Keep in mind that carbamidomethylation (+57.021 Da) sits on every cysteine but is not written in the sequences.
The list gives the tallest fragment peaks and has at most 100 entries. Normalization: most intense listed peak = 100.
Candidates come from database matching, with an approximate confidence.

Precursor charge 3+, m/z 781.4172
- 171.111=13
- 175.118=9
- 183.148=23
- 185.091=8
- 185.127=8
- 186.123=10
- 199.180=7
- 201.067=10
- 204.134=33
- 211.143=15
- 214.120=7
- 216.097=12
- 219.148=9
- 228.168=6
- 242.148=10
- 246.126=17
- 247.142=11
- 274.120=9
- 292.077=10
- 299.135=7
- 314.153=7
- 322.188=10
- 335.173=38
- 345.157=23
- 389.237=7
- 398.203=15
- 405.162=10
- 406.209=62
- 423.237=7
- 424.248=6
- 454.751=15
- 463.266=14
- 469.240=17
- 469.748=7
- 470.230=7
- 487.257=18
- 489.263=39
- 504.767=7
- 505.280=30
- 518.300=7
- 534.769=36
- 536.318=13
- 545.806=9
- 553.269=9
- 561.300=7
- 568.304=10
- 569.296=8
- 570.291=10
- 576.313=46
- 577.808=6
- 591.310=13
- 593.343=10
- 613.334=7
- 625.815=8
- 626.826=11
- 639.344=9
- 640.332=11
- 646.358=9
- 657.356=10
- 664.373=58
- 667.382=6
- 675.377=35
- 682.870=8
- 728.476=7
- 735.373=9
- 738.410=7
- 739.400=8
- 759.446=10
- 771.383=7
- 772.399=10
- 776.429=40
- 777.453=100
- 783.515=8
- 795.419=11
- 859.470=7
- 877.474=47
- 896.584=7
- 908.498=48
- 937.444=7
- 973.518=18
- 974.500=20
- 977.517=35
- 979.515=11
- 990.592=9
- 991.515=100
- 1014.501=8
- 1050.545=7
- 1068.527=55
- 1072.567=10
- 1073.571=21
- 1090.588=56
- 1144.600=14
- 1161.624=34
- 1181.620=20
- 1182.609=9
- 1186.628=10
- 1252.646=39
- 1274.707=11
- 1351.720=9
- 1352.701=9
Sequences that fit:
- LAHTLGALMCLAVNTTVAVAMGK (confidence 99%)
Formula: C101H176N28O29S3
Calculated mass: 2341.2320 Da
Protein: Telomere length regulation protein TEL2 homolog (TELO2, Q9Y4R8)
Species: Homo sapiens
Neutral mass: 2341.230 Da
Explained peaks:
mz,ion
171.111,int LG
185.127,b2
186.123,y2-H2O
204.134,y2
214.120,int VN
216.097,int NT
242.148,int LGA
246.126,int CL-CO
274.120,int CL
292.077,int MC
322.188,b3
335.173,y3
345.157,int CLA
389.237,b8++
405.162,int LMC
406.209,y4
423.237,b4
454.751,b9++
487.257,y10-H2O++
505.280,y5
518.300,b5-H2O
534.769,b10++
536.318,b5
545.806,y11++
576.313,y6
591.310,b11++
593.343,b6
626.826,b12++
646.358,b7-H2O
664.373,b7
675.377,y7
759.446,b8-H2O
776.429,y8
777.453,b8
859.470,y9-H2O
877.474,y9
908.498,b9
973.518,y10-H2O
974.500,y10-NH3
991.515,y10
1068.527,b10
1072.567,y11-H2O
1073.571,y11-NH3
1090.588,y11
1144.600,y12-NH3
1161.624,y12
1181.620,b11
1182.609,b11 13C
1252.646,b12
1274.707,y13
1351.720,b13
1352.701,b13 13C

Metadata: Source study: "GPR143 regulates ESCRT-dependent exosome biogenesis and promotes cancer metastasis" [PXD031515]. Sample organism: Homo sapiens. Measured on Q Exactive.